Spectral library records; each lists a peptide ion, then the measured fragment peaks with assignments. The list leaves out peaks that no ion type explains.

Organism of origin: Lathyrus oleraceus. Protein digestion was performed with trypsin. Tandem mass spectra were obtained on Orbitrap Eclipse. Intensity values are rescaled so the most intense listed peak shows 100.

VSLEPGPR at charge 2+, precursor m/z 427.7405
{84.044, 17.24%}[immonium E-H2O] {86.096, 100.00%}[immonium L/I] {102.054, 7.45%}[immonium E] {158.092, 6.82%}[y1-NH3] {159.112, 32.01%}[a2] {173.128, 21.61%}[int SL-CO] {175.118, 30.97%}[y1] {187.107, 26.11%}[b2] {199.107, 4.90%}[int EP-CO] {201.123, 12.00%}[int SL]
{213.626, 13.07%}[y4++] {215.138, 15.86%}[int LE-CO] {227.102, 6.89%}[int EP] {243.134, 10.33%}[int LE] {255.144, 10.74%}[y2-NH3] {272.171, 5.02%}[y2] {282.181, 26.11%}[b3-H2O] {312.165, 7.19%}[y3-NH3] {329.193, 7.42%}[y3] {409.219, 29.00%}[y4-NH3]
{537.279, 11.85%}[y5-H2O] {555.288, 34.34%}[y5] {668.373, 66.81%}[y6] {737.394, 8.28%}[y7-H2O] {755.404, 93.71%}[y7]
Assignment confidence: 99%

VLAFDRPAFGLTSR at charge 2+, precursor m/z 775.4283
{120.080, 16.76%}[immonium F] {158.092, 7.25%}[y1-NH3] {175.118, 37.80%}[y1] {185.164, 41.49%}[a2] {213.159, 30.25%}[b2] {245.124, 10.54%}[y2-NH3] {262.150, 8.06%}[y2] {284.196, 14.61%}[b3] {346.172, 11.85%}[y3-NH3] {494.279, 7.21%}[y9-NH3++]
{502.785, 80.06%}[y9++] {533.305, 7.98%}[y5] {680.372, 7.20%}[y6] {702.393, 22.86%}[b6] {766.923, 100.00%}[precursor-NH3++] {848.463, 63.90%}[y8] {987.530, 9.36%}[y9-NH3] {1074.557, 5.72%}[b10] {1102.559, 10.85%}[y10-NH3] {1320.669, 7.85%}[y12-NH3]
Assignment confidence: 99%

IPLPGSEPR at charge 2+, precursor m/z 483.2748
{84.044, 2.81%}[immonium E-H2O] {86.096, 20.30%}[immonium L/I] {102.055, 1.15%}[immonium E] {155.081, 1.45%}[int PG] {175.119, 4.38%}[y1] {183.149, 41.63%}[a2] {211.144, 33.69%}[b2] {255.145, 1.78%}[y2-NH3] {272.172, 19.42%}[y2] {321.664, 37.35%}[y6++]
{324.229, 4.69%}[b3] {371.156, 4.83%}[int PGSE] {378.206, 3.70%}[y7++] {426.733, 4.66%}[y8++] {488.244, 1.77%}[y4] {545.267, 9.73%}[y5] {625.293, 1.90%}[y6-NH3] {642.320, 100.00%}[y6] {737.393, 1.02%}[y7-H2O] {738.373, 1.71%}[y7-NH3]
{755.403, 17.76%}[y7] {852.455, 11.47%}[y8]
Assignment confidence: 99%

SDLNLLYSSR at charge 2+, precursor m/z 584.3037
{86.096, 45.39%}[immonium L/I] {136.075, 20.53%}[immonium Y] {175.071, 10.38%}[a2] {175.119, 18.49%}[y1] {200.138, 9.17%}[int LN-CO] {203.065, 13.98%}[b2] {228.134, 18.35%}[int LN] {316.151, 11.83%}[b3] {341.219, 5.22%}[int LNL] {349.184, 19.51%}[y3]
{413.166, 9.06%}[b4-NH3] {430.192, 14.70%}[b4] {512.247, 95.26%}[y4] {515.283, 5.90%}[a5] {526.252, 9.12%}[b5-NH3] {543.276, 15.50%}[b5] {575.294, 7.19%}[precursor-H2O++] {625.330, 100.00%}[y5] {738.414, 57.08%}[y6] {852.458, 66.26%}[y7]
{948.510, 11.55%}[y8-NH3] {965.536, 18.59%}[y8]
Assignment confidence: 99%